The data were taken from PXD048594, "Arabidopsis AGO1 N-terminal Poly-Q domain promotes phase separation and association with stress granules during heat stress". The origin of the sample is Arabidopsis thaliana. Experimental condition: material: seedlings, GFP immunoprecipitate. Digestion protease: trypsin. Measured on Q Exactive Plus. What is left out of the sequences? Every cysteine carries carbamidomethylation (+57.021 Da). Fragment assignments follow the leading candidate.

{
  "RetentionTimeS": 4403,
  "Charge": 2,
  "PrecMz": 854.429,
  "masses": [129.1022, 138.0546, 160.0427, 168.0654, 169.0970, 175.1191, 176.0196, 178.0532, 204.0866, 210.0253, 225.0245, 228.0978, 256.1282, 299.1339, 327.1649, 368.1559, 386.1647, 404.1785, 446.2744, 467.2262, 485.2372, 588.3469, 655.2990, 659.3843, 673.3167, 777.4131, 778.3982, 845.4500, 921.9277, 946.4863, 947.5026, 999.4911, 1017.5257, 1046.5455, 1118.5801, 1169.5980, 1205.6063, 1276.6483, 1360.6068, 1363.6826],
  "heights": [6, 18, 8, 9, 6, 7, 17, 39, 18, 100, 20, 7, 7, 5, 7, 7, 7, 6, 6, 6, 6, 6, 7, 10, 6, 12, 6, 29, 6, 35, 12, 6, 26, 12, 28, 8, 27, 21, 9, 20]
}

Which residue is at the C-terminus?
R = arginine.

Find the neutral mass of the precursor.
The m/z less the proton mass (1.00728), all multiplied by 2, is 1706.843 Da.

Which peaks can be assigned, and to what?
| m/z | ion |
|---|---|
| 175.12 | y1 +R |
| 446.27 | y4 +AVT |
| 588.35 | y6 +AA |
| 659.38 | y7 +A |
| 845.45 | y9 +GE |
| 1017.53 | y11 +AT |
| 1118.58 | y12 +T |
| 1205.61 | y13 +S |
| 1276.65 | y14 +A |
| 1363.68 | y15 +S |
| 169.10 | b2-H2O |
| 256.13 | b3-H2O |
| 327.16 | b4-H2O |
| 485.24 | b6-H2O |
| 673.32 | b8-H2O |

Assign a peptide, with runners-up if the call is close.
  VSSASASTATGEAAAAVTR | 0.99

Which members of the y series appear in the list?
y1, y4, y6, y7, y9, y11, y12, y13, y14 and y15.

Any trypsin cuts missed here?
Count: 0.